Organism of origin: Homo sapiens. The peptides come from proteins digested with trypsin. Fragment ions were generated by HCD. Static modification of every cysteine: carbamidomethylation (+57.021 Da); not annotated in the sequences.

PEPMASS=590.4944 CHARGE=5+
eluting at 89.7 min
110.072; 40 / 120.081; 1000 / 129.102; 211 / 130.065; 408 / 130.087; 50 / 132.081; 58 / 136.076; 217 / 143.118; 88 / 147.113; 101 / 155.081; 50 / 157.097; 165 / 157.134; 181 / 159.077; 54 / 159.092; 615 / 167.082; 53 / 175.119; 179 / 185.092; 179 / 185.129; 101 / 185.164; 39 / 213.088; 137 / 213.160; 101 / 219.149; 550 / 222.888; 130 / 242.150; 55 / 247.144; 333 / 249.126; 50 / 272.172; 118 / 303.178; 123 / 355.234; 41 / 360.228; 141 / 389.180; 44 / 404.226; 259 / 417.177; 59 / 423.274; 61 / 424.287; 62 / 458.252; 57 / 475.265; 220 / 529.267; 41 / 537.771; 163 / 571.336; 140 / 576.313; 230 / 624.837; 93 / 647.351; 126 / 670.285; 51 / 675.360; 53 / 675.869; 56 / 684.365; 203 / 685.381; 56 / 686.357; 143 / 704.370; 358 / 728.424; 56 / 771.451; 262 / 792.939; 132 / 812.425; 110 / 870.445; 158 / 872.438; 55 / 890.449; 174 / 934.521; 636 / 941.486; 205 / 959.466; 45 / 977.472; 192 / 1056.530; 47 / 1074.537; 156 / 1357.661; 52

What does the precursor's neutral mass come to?
2947.436 Da, i.e. (m/z − 1.00728) × 5.

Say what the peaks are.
[(120.081, "F immonium"), (159.092, "W immonium"), (219.149, "FV-CO internal"), (704.370, "y8"), (247.144, "FV internal"), (404.226, "y4"), (576.313, "y6"), (475.265, "y5"), (941.486, "b8"), (684.365, "b6"), (977.472, "y10"), (185.092, "PS internal"), (175.119, "y1"), (890.449, "y9"), (157.097, "PS-CO internal"), (537.771, "y11++"), (870.445, "b7"), (1074.537, "y11"), (686.357, "y8-H2O"), (213.088, "PD internal"), (647.351, "y7"), (303.178, "y3"), (417.177, "PDFG internal"), (242.150, "LQ internal"), (872.438, "y9-H2O"), (159.077, "TG internal"), (167.082, "PS-H2O internal"), (1357.661, "b12"), (155.081, "GP internal"), (1056.530, "y11-H2O"), (959.466, "y10-H2O"), (389.180, "FGPS internal")]

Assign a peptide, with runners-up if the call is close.
KLQQADWAPDFGPSSFVPSWGATATGAR
Confidence in the match: almost certain, 99%
Alternatives: n/a

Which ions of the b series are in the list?
b6, b7, b8 and b12.

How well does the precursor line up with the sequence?
Calculated m/z: 590.4923; error: +3.5 ppm.

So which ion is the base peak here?
The ion observed at m/z 120.081 is F immonium. It represents the immonium ion of phenylalanine.

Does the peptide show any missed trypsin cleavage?
Missed sites: 1, after K1.